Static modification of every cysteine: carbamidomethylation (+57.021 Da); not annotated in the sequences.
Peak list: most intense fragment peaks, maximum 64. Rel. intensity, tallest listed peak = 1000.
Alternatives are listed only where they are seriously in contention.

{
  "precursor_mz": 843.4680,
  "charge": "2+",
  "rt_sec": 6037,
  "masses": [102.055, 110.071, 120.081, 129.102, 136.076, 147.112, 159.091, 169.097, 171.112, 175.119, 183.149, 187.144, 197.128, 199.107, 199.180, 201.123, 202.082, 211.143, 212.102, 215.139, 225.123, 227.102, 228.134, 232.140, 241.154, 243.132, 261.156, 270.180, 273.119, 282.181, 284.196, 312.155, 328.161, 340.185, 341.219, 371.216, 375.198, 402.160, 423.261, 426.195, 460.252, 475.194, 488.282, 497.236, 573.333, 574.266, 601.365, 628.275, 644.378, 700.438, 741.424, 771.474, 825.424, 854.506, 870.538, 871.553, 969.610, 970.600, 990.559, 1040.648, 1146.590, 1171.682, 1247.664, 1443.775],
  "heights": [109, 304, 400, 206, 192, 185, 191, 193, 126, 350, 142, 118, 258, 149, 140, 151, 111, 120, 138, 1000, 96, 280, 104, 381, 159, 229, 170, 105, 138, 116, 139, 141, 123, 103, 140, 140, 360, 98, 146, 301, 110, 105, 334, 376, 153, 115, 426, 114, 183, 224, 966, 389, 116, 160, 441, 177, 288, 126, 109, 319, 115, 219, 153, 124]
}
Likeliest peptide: EISGGAMAVVAVLLNNK
Reliability: very high, 99%
Runners-up: none found
Chemical formula: C73H128N20O23S
Calculated mass: 1684.9182 Da
Mass error: +1.9 ppm
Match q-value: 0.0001
From protein: TGF-beta-activated kinase 1 and MAP3K7-binding protein 1 (TAB1, Q15750)
Protein's organism: Homo sapiens
Annotation: 102.055 -> a1, 129.102 -> y1-H2O, 147.112 -> y1, 171.112 -> internal AV, 201.123 -> internal IS, 202.082 -> internal SGG, 215.139 -> a2, 225.123 -> b2-H2O, 228.134 -> internal LN, 243.132 -> b2, 261.156 -> y2, 270.180 -> internal AVV, 273.119 -> internal SGGA, 284.196 -> internal AVL, 312.155 -> b3-H2O, 341.219 -> internal LLN, 375.198 -> y3, 426.195 -> b5-H2O, 488.282 -> y4, 497.236 -> b6-H2O, 601.365 -> y5, 628.275 -> b7-H2O, 700.438 -> y6, 771.474 -> y7, 870.538 -> y8, 969.610 -> y9, 1040.648 -> y10, 1171.682 -> y11, 1443.775 -> y15

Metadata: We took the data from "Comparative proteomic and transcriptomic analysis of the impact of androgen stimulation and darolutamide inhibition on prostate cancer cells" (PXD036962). The material is from Homo sapiens. Conditions of this sample: strain: VCaP; material: prostate cancer cell line. The peptides come from proteins digested with trypsin. Spectra were recorded on Q Exactive Plus using HCD fragmentation.